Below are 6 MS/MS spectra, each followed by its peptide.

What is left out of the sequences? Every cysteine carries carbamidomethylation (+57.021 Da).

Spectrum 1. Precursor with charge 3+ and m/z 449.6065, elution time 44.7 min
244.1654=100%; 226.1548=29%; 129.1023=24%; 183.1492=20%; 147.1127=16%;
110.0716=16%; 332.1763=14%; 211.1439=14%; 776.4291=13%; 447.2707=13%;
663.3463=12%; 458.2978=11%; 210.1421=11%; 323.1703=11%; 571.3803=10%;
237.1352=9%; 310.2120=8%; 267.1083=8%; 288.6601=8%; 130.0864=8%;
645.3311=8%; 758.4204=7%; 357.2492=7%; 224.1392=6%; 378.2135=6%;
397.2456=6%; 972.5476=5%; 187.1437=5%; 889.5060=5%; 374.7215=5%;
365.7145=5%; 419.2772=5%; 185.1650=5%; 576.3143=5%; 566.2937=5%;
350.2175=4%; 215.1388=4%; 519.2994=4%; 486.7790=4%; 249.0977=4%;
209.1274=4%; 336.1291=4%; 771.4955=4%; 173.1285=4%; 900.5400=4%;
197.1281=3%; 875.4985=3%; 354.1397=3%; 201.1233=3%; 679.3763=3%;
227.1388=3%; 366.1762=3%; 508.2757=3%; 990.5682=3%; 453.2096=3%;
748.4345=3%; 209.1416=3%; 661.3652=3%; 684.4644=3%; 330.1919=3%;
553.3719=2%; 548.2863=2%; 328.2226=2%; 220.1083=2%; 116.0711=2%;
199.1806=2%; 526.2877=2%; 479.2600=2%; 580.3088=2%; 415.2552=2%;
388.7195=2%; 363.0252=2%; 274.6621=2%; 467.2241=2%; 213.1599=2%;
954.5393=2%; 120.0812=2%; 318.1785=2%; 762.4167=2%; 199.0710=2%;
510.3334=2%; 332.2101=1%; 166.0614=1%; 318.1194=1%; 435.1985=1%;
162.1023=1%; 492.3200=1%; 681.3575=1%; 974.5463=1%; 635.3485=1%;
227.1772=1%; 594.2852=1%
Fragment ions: y1 +K 147.11; y2 +P 244.17; y3 +I 357.25; y4 +T 458.30; y5 +L 571.38; y6 +L 684.46; y7 +S 771.50; y8 +E 900.54; y9^2+ +H 519.30; b2 +PL 211.14; b3 +V 310.21; b4 +H 447.27; b4^2+ 224.14; b5 +E 576.31; b5^2+ 288.66; b6 +S 663.35; b6^2+ 332.18; b7 +L 776.43; b7^2+ 388.72; b8 +L 889.51; b9 +T 990.57; y1-H2O 129.10; y1-NH3 130.09; y2-H2O 226.15; y2-NH3 227.14; y5-H2O 553.37; b6-H2O 645.33; b6-H2O^2+ 323.17; b7-H2O 758.42; b9-H2O 972.55; b9-H2O^2+ 486.78; a2 183.15; a4 419.28; a6 635.35; a7 748.43; int(SL-CO) 173.13; int(LV-CO) 185.17; int(LT-CO) 187.14; int(LT-H2O) 197.13; int(LL-CO) 199.18; int(SL) 201.12; int(VH-CO) 209.14; int(LV) 213.16; int(LT) 215.14; int(LL) 227.18; int(VH) 237.14; int(HE-H2O) 249.10; int(HE) 267.11; int(LLT) 328.22; int(HES-H2O) 336.13; int(LVH) 350.22; int(HES) 354.14; int(VHE) 366.18; int(SLLT) 415.26; int(VHES) 453.21; int(HESL) 467.22; int(LVHE) 479.26; immonium H 110.07
Candidate: PLVHESLLTIPK
Probability: 99%
Organism: Homo sapiens

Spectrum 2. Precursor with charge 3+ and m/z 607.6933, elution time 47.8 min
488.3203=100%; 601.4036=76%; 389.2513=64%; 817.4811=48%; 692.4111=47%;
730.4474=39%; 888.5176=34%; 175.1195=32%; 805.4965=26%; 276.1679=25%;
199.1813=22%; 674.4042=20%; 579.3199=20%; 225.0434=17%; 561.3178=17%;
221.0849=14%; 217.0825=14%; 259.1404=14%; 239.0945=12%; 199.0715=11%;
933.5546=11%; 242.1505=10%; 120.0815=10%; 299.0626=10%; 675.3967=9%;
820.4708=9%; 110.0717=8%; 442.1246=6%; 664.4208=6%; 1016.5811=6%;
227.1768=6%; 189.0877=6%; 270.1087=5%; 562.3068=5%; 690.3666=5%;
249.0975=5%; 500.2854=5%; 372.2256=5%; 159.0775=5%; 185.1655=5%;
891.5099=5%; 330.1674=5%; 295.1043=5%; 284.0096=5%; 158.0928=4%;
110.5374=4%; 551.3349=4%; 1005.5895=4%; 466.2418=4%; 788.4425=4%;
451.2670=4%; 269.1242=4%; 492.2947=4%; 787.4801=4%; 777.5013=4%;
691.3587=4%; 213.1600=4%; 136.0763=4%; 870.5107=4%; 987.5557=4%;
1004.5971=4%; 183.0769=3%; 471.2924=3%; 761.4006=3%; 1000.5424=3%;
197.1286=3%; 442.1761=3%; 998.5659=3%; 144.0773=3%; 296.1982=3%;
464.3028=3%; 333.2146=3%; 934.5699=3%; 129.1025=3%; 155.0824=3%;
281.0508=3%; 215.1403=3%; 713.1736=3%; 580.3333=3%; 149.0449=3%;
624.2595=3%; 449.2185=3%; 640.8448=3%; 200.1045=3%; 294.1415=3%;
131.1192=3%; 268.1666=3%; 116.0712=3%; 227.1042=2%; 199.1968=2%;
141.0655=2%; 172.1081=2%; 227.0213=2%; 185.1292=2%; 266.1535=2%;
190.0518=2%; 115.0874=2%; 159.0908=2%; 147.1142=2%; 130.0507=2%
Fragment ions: y1 +R 175.12; y2 +T 276.17; y3 +L 389.25; y4 +V 488.32; y5 +L 601.40; y6 +E 730.45; y7 +S 817.48; y8 +A 888.52; y9 +Q 1016.58; b2 +IL 227.18; b4 +QH 492.29; b6 +SL 692.41; b7 +I 805.50; b8 +Q 933.55; b9 +A 1004.60; y1-NH3 158.09; y2-NH3 259.14; y3-NH3 372.23; y4-NH3 471.29; y8-H2O 870.51; y9-H2O 998.57; b5-H2O 561.32; b6-H2O 674.40; b7-H2O 787.48; a2 199.18; a4 464.30; a6 664.42; a7 777.50; int(AS-H2O) 141.07; int(AS) 159.08; int(QA-CO) 172.11; int(LV-CO) 185.17; int(SE-CO) 189.09; int(LT-H2O) 197.13; int(SE-H2O) 199.07; int(QA) 200.10; int(LV) 213.16; int(LT) 215.14; int(SE) 217.08; int(LQ) 242.15; int(SEL) 330.17; int(HSLI) 451.27; int(LQHS) 466.24; immonium H 110.07
Candidate: ILQHSLIQASELVLTR
Probability: 99%
Organism: Homo sapiens

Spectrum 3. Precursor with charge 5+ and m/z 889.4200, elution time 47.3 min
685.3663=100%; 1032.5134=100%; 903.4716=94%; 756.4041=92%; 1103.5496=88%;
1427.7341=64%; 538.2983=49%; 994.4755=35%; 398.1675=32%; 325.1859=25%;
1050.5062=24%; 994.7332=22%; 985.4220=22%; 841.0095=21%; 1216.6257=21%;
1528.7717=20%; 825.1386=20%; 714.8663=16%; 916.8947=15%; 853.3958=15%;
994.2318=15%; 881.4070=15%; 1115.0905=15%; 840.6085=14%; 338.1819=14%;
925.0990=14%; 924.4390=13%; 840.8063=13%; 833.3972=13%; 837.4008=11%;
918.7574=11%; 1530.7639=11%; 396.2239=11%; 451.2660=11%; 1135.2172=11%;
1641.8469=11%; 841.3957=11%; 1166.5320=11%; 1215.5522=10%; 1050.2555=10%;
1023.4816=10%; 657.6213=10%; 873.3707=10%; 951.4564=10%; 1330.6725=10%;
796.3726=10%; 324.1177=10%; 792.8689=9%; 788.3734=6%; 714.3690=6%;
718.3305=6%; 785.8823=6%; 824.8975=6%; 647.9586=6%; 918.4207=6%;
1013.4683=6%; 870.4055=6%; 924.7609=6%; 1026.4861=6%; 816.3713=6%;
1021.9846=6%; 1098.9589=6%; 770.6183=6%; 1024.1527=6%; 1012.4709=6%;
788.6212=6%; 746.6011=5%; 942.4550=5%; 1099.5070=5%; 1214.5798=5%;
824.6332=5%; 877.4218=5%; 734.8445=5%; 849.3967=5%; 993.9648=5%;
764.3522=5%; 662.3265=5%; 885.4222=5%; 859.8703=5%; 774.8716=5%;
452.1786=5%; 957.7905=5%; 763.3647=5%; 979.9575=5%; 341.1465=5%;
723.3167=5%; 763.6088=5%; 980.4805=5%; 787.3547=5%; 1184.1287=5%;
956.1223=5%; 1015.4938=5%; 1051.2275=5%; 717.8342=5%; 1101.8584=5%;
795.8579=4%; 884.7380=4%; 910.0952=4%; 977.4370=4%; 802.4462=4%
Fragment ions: y2 +YR 338.18; y3 +L 451.27; y4 +S 538.30; y5 +F 685.37; y6 +A 756.40; y7 +F 903.47; y8 +E 1032.51; y9 +A 1103.55; y10 +L 1216.63; y11 +N 1330.67; y12 +P 1427.73; y12^2+ 714.37; y13 +T 1528.77; y19^2+ 1115.09; b16^2+ 859.87; y8-NH3 1015.49; b3-H2O 324.12; b4-H2O 452.18; int(PNL) 325.19; int(DPQ) 341.15; int(PNLA) 396.22; int(DPQG) 398.17; y12^2+ isotope 714.87
Candidate: EDPQGDAAQKTDTSHHDQDHPTFNKITPNLAEFAFSLYR isolated at M+1
Probability: 85%
Other possibilities: something unlisted 15%
Organism: Homo sapiens

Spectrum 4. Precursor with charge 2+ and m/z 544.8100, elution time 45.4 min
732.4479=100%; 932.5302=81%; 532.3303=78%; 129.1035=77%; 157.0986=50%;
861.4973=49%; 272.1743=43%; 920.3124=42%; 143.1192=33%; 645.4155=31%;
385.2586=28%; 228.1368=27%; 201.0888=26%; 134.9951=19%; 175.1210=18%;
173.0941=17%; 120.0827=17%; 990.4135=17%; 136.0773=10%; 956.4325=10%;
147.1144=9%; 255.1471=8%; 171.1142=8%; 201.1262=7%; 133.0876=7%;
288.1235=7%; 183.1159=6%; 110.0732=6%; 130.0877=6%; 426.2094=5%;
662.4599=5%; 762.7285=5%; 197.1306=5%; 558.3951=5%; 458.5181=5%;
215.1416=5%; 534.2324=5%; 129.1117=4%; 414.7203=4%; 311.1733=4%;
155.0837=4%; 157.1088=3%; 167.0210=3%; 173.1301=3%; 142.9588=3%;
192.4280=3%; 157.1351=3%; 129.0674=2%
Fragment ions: y1 +R 175.12; y2 +P 272.17; y3 +L 385.26; y4 +F 532.33; y5 +L 645.42; y6 +S 732.45; y7 +E 861.50; y8 +A 932.53; b2 +GV 157.10; b3 +A 228.14; y1-H2O 157.11; y2-NH3 255.15; a2 129.10; int(VA-CO) 143.12; int(VA) 171.11; int(AE-CO) 173.09; int(SL-CO) 173.13; int(SL-H2O) 183.12; int(AE) 201.09; int(SL) 201.13; int(AES) 288.12; immonium F 120.08
Candidate: GVAESLFLPR
Probability: 90%
Organism: Homo sapiens

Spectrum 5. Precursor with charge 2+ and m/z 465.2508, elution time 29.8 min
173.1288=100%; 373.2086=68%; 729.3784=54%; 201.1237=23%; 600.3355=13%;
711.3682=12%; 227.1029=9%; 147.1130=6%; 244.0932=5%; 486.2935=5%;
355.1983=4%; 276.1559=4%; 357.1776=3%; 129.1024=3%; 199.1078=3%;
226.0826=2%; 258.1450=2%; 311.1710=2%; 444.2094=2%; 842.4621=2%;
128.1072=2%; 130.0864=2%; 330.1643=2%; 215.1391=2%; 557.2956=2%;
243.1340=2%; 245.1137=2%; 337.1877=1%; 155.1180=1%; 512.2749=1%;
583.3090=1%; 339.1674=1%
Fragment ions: y1 +K 147.11; y2 +E 276.16; y3 +P 373.21; y4 +I 486.29; y5 +N 600.34; y6 +E 729.38; y7 +L 842.46; b2 +SL 201.12; b3 +E 330.16; b4 +N 444.21; b5 +I 557.30; y1-H2O 129.10; y1-NH3 130.09; y2-H2O 258.15; y3-H2O 355.20; y5-NH3 583.31; y6-H2O 711.37; a2 173.13; int(PE-CO) 199.11; int(LE-CO) 215.14; int(EN-H2O) 226.08; int(PE) 227.10; int(LE) 243.13; int(EN) 244.09; int(LEN-H2O) 339.17; int(LEN) 357.18
Candidate: SLENIPEK
Probability: 99%

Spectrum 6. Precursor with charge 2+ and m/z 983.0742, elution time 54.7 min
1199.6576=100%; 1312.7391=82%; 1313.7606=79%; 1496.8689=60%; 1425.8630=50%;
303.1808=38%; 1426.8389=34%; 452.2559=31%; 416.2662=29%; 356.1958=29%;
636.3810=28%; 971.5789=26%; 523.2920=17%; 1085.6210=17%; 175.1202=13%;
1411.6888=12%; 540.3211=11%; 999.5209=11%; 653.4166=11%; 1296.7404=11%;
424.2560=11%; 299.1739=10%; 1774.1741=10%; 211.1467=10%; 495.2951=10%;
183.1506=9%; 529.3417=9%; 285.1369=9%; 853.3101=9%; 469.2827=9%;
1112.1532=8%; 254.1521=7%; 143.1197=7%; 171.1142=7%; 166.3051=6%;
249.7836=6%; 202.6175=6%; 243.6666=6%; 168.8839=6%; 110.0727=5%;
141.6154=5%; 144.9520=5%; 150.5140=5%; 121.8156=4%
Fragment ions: y1 +R 175.12; y2 +Q 303.18; y3 +I 416.27; y4 +L 529.34; y8 971.58; y9 +N 1085.62; y10 +N 1199.66; y11 +L 1312.74; y13 +AI 1496.87; b2 +GL 171.11; b4 +AN 356.20; b5 +I 469.28; b6 +A 540.32; b5-NH3 452.26; b6-NH3 523.29; b7-NH3 636.38; a2 143.12; int(LAN) 299.17
Candidate: GLANIAILNNNLNTLIQR
Probability: 99%
Organism: Homo sapiens

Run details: The biological source of the sample is Homo sapiens. The fragmentation method was HCD.